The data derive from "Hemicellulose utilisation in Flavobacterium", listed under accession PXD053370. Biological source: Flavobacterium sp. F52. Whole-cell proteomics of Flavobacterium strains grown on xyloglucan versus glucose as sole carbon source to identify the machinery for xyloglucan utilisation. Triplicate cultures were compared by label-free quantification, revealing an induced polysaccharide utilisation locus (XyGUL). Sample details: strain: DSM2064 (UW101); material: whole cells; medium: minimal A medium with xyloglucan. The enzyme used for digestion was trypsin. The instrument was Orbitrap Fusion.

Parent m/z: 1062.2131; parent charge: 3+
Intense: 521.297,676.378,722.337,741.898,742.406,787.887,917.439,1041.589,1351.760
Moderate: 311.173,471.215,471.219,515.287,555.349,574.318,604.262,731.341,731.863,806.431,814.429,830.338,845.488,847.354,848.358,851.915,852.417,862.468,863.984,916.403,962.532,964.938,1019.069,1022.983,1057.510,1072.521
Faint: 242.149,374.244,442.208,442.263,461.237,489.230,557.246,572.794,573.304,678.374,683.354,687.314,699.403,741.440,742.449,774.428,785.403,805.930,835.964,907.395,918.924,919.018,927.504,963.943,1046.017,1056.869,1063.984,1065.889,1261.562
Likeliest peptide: no peptide assigned
Observed mass: 3183.617 Da